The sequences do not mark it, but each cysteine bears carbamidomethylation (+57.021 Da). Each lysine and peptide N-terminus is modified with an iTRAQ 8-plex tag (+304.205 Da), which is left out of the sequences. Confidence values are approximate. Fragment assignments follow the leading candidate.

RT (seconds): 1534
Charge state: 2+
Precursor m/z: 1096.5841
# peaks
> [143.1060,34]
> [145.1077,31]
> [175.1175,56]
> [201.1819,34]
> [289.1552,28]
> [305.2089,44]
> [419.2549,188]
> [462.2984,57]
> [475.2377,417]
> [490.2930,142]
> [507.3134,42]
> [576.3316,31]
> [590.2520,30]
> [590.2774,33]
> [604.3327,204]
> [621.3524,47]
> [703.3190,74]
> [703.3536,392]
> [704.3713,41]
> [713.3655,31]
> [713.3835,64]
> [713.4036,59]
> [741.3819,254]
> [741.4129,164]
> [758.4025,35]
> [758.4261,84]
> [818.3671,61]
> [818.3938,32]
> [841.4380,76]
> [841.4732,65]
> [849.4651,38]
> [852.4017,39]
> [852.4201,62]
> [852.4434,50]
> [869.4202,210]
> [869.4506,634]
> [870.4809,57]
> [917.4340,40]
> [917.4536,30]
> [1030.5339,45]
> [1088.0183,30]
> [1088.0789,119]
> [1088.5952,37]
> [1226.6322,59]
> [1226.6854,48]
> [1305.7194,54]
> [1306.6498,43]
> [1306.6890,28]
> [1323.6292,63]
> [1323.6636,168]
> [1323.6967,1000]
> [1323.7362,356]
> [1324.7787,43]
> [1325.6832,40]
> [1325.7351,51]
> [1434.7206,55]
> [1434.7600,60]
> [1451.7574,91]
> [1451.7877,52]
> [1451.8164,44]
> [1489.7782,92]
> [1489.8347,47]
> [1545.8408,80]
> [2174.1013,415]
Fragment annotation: 175.1175 = y1; 475.2377 = y3; 590.2774 = y4; 703.3536 = y5; 818.3671 = y6; 917.4536 = y7; 1030.5339 = y8; 1226.6322 = y10; 1323.6967 = y11; 1451.7574 = y12; 419.2549 = b1; 490.2930 = b2; 604.3327 = b3; 741.3819 = b4; 869.4506 = b5; 1489.7782 = b11; 1305.7194 = y11-H2O; 1306.6890 = y11-NH3; 1434.7206 = y12-NH3; 852.4201 = b5-NH3; 462.2984 = a2; 576.3316 = a3; 1088.0789 = precursor-NH3++; 305.2089 = whole tag
Candidate: NANHQPPVLVDLDWNR
Confidence in the match: 99%
Alternatives: none in contention
Monoisotopic mass: 2191.1441 Da
Share of listed intensity explained: 58%
Bonds covered: 13 of 15
Stretches of unproven order: P7-V8, W14-N15

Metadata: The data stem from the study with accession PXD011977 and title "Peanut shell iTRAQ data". Taxonomy: Arachis hypogaea. Sample details: run type: fraction series; material: shell; extract: high-pH reversed-phase peptide fraction; itraq channels: mixed treatment conditions. Digestion protease: trypsin. For these measurements the instrument was TripleTOF 5600.